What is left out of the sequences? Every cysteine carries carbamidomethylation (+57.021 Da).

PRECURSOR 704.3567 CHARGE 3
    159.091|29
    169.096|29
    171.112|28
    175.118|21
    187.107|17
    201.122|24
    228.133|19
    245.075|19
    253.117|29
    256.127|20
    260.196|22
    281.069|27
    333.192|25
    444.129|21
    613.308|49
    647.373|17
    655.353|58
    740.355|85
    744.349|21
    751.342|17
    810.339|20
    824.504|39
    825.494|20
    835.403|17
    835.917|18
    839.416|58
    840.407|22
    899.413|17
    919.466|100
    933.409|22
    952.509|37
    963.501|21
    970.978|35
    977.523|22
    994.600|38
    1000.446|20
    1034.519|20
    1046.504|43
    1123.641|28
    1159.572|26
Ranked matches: {"ADFENKPMILLVGQYSTGK": "90%"}
Modified residues: none
Elemental formula: C95H151N23O29S
Theoretical neutral mass: 2110.0769 Da
Precursor error: -13.5 ppm
Cleavages seen: 6 of 18
Measured neutral mass: 2110.048 Da
Termini: one end was not made by the enzyme
Peaks accounted for: 187.107 -> y2-NH3, 655.353 -> y12++, 740.355 -> y7, 839.416 -> y8, 933.409 -> b8, 952.509 -> y9, 1046.504 -> b9, 1159.572 -> b10

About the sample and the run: The biological material was derived from Cricetulus griseus. The sample: strain: CHO-K1 (monoclonal antibody producing); material: cells; medium: SFM-II; treatment: temperature shift to 31 °C. The digesting enzyme was trypsin. How were the spectra acquired? On Orbitrap Eclipse, using HCD.